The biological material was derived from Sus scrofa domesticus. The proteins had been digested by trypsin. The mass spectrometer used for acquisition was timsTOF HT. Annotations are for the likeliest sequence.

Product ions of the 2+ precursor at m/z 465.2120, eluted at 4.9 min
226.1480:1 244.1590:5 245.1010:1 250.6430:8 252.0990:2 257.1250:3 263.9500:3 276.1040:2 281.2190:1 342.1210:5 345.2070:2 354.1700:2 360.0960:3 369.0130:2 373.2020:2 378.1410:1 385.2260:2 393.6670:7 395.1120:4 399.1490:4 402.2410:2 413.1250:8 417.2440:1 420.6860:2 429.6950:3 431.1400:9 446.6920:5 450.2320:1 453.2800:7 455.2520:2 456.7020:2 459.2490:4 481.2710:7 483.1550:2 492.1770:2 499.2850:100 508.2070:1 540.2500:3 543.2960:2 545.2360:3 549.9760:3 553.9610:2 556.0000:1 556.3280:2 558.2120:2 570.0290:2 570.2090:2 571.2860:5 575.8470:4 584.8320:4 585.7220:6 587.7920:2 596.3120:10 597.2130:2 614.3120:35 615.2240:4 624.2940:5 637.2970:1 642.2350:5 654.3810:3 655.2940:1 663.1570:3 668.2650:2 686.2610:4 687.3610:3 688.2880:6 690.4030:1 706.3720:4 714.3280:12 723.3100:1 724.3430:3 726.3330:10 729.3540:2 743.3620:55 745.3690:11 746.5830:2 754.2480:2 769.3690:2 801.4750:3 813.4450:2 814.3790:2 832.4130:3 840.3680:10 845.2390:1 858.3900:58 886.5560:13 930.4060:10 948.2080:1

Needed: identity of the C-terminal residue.
Lysine, written K.

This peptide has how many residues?
Residues: 9.

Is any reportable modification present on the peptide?
Negative.

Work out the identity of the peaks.
345.2070 -> y3 +TPK, 402.2410 -> y4 +G, 499.2850 -> y5 +P, 614.3120 -> y6 +D, 743.3620 -> y7 +E, 858.3900 -> y8 +D, 429.6950 -> y8++, 431.1400 -> b4, 686.2610 -> b7 +PGT, 481.2710 -> y5-H2O, 596.3120 -> y6-H2O, 726.3330 -> y7-NH3, 840.3680 -> y8-H2O, 420.6860 -> y8-H2O++, 413.1250 -> b4-H2O, 456.7020 -> p-NH3++, 399.1490 -> int(EDPG)

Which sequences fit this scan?
ADEDPGTPK
How sure: 99%